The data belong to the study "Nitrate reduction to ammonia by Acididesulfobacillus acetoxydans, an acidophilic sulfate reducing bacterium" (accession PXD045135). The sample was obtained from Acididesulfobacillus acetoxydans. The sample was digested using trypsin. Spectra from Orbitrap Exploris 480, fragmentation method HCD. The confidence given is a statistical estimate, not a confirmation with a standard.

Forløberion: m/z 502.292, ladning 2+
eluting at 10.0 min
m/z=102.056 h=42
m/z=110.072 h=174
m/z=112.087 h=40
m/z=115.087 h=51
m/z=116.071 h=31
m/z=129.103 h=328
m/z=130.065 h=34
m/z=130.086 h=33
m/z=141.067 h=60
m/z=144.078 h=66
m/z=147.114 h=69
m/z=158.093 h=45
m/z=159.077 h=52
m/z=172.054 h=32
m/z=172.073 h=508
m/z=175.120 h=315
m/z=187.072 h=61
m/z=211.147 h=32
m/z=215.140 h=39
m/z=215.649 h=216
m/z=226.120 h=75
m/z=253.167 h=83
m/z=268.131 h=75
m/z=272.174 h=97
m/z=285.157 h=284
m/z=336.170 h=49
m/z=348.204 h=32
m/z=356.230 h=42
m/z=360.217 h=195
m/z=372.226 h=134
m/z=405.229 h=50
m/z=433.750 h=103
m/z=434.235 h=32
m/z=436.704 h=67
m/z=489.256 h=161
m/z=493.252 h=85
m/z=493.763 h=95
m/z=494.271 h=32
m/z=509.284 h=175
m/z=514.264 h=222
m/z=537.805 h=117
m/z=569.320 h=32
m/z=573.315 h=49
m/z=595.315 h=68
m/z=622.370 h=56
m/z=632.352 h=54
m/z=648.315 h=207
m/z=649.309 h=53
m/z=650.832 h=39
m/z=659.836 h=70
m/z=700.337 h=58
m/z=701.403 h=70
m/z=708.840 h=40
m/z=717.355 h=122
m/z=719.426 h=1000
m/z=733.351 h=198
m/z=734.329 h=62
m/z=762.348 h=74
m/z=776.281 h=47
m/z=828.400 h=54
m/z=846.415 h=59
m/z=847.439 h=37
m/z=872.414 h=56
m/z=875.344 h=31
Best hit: NGLPLHGPAK
Posterior probability: 99%
Next best: none close
Modifications: none
Theoretical neutral mass: 1002.5611 Da
Matched intensity: 49%
Bonds covered: 6 of 9
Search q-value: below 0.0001
From protein: Prokaryotic signal transducing protein (DEACI_2494, A0A8S0Y397)
Protein positions: 150-159
Species: Acididesulfobacillus acetoxydans
Observed mass: 1002.569 Da
Residues the ladder does not order: N1-G2, G7-A9
Fragment assignments:
y_1	147.114
y_4	372.226
y_5	509.284
y_6	622.370
y_7	719.426
y_7 2+	360.217
b_2	172.073
b_3	285.157
b_6	632.352
y_1-H2O	129.103
y_1-NH3	130.086
b_3-NH3	268.131
a_2	144.078
int(LP)	211.147
int(GPA)	226.120
int(PLH)	348.204
int(PLHG)	405.229
int(PLHGPA)	573.315
imm H	110.072